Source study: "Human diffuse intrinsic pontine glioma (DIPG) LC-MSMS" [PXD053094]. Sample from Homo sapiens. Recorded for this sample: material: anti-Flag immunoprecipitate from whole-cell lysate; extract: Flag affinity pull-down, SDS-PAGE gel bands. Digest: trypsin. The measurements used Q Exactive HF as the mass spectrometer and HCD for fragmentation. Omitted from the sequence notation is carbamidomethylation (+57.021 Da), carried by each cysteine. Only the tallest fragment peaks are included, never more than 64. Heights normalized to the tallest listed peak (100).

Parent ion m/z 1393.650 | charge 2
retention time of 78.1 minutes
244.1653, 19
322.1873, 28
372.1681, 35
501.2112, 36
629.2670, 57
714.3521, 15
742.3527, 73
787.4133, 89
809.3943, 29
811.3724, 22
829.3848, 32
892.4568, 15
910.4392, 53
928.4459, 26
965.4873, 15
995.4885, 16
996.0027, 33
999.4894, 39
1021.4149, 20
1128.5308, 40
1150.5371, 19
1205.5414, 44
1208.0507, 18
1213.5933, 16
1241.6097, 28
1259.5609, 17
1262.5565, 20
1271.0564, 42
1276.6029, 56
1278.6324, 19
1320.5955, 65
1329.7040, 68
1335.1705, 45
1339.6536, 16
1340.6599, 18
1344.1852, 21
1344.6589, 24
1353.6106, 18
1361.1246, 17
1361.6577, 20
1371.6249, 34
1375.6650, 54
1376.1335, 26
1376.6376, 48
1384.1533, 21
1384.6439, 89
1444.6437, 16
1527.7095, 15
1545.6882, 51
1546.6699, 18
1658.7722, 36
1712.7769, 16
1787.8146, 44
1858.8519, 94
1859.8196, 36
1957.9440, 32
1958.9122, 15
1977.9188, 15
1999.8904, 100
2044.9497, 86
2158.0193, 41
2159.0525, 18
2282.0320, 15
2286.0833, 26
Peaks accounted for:
787.4133 y7
2044.9497 y18
2158.0193 y19
2286.0833 y20
1208.0507 y21^2
1276.6029 y22^2
372.1681 b3
501.2112 b4
629.2670 b5
742.3527 b6
1999.8904 b17
2282.0320 b20
1205.5414 b21^2
1271.0564 b22^2
1320.5955 b23^2
995.4885 b9-H2O
1361.6577 b12-NH3
1262.5565 b22-NH3^2
714.3521 a6
1384.6439 precursor-H2O^2
Candidate peptides:
1) AYHEQLTVAEITNACFEPANQMVK with a sodium ion in place of a proton (+21.982 Da) (unlocalised): 0.40
2) something else: 0.60
Precursor neutral mass: 2785.285 Da